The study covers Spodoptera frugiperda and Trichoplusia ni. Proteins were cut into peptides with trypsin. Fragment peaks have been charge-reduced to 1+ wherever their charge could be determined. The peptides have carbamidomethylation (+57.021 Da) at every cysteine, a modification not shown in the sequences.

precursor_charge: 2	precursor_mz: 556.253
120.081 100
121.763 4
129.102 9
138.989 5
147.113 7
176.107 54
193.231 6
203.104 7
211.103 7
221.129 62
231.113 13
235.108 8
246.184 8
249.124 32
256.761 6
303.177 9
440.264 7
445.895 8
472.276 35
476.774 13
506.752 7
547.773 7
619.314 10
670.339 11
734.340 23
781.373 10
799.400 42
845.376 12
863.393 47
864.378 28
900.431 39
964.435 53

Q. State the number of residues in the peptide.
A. Peptide length = 9 residues.

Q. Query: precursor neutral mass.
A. Mass (neutral) 1110.491 Da, computed as (m/z − 1.00728) × 2.

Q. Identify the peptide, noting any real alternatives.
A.
1. FTEDM[Oxidation]PEVK (0.99)

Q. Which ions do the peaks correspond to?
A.
120.081  F immonium
129.102  y1-H2O
147.113  y1
221.129  a2
231.113  b2-H2O
246.184  y2
249.124  b2
472.276  y4
619.314  y5
670.339  y6-CH4SO
734.340  y6
845.376  y7-H2O
863.393  y7
900.431  y8-CH4SO
964.435  y8

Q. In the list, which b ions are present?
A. b2.

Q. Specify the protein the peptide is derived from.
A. Protein lap4 isoform X1 (LOC113496801, A0A7E5VUW9, Trichoplusia ni), residues 483 to 491.

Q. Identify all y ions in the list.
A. y1, y2, y4, y5, y6, y7 and y8.

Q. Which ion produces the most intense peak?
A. Identity of m/z 120.081: F immonium - the immonium ion of phenylalanine.